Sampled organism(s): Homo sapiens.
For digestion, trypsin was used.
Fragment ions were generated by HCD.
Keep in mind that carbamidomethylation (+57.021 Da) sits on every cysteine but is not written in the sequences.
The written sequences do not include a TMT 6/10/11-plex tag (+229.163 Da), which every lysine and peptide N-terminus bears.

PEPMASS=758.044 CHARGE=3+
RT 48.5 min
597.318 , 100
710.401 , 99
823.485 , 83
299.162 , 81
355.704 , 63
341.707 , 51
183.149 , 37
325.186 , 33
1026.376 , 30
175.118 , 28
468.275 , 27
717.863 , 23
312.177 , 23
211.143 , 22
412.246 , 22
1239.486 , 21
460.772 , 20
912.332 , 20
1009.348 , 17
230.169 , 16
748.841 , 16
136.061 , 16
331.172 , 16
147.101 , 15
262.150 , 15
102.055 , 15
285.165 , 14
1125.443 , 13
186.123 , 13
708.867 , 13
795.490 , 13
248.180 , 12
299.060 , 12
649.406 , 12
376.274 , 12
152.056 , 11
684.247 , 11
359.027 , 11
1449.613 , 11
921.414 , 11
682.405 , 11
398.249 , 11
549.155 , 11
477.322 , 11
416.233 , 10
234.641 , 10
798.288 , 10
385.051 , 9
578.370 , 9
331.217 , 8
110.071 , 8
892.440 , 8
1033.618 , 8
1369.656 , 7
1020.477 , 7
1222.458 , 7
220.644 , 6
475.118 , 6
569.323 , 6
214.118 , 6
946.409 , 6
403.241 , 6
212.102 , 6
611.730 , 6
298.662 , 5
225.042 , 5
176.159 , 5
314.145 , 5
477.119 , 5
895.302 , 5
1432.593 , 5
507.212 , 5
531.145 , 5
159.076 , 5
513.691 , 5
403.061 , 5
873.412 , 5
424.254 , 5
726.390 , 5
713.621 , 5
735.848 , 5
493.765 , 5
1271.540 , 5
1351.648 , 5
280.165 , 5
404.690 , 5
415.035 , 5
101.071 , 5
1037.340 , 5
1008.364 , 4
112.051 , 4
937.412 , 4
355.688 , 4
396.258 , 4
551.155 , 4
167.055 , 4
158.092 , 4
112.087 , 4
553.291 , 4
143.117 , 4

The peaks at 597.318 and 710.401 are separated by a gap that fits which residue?
The difference is 113.083, which corresponds to leucine or isoleucine (L/I), residue mass 113.084.

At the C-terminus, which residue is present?
R, arginine.

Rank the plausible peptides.
#1 THEIIPINVNNNY(ph)EHR | 99%

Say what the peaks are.
597.318 b3 | 710.401 b4 | 823.485 b5 | 299.162 b3++ | 355.704 b4++ | 183.149 int(IP-CO) | 325.186 int(PIN) | 1026.376 y7 | 175.118 y1 | 468.275 b2 | 312.177 y2 | 211.143 int(IP) | 412.246 b5++ | 1239.486 y9 | 460.772 b6++ | 912.332 y6 | 1009.348 y7-NH3 | 230.169 tag ion | 102.055 imm. E | 1125.443 y8 | 186.123 int(NV-CO) | 795.490 a5 | 684.247 y4 | 1449.613 y11 | 682.405 a4 | 234.641 b2++ | 798.288 y5 | 331.217 b1 | 110.071 imm. H | 1033.618 b7 | 1222.458 y9-NH3 | 569.323 a3 | 214.118 int(NV) | 403.241 b5-H2O++ | 611.730 y9-NH3++ | 895.302 y6-NH3 | 1432.593 y11-NH3 | 513.691 y7++ | 424.254 int(PINV) | 1008.364 y7-H2O | 158.092 y1-NH3 | 112.087 imm. R-NH3

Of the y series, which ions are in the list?
y1, y2, y4, y5, y6, y7, y8, y9 and y11.

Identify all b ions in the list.
b1, b2, b3, b4, b5, b6 and b7.

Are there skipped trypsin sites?
No missed cleavages.